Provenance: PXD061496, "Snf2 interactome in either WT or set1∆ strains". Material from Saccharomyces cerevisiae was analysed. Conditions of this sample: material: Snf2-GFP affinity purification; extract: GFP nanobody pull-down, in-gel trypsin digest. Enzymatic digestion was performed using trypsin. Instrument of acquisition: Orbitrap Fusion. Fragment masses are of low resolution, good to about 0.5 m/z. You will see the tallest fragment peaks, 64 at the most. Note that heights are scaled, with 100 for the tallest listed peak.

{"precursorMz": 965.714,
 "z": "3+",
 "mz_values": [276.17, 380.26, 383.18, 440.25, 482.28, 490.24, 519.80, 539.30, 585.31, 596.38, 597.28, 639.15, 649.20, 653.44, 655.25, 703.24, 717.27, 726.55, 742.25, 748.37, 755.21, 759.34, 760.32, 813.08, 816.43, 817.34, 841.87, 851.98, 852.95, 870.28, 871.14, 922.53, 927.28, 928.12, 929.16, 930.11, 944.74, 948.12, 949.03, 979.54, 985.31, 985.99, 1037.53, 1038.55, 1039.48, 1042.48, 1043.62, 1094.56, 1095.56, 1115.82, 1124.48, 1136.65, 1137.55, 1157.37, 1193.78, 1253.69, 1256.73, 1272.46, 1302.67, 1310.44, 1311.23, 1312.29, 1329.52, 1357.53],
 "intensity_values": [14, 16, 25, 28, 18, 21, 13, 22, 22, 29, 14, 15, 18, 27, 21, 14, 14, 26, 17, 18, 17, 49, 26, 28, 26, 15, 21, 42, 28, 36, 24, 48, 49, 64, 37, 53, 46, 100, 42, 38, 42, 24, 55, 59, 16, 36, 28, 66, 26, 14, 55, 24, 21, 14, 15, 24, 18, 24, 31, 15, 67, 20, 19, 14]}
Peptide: M[+15.9949]KDEEYDDDDD[+57.0215]NSNVDYYNVAHR - 15% / M[+15.9949]KDEEYDDDDDNSNVD[+57.0215]YYNVAHR - 15% / M[+15.9949]KDEEYDDDD[+57.0215]DNSNVDYYNVAHR - 15% / M[+15.9949]KDEEYDDDDDNSNVDYYNVAH[+57.0215]R - 15%
These differ only in where the modification sits.
Assignments for the first candidate:
1037.53 → y8
930.11 → b15++
759.34 → y6
927.28 → b7 or y15++
922.53 → y7
985.31 → y16++
1042.48 → b8 or y17++
870.28 → y14++
596.38 → y5
760.32 → y6 M+1
726.55 → y12++
383.18 → y3
1272.46 → b10
1136.65 → y9
1137.55 → y9 M+1
649.20 → b5
482.28 → y4
380.26 → y6++
1310.44 → y21++
597.28 → y5 M+1
276.17 → b2
1157.37 → b9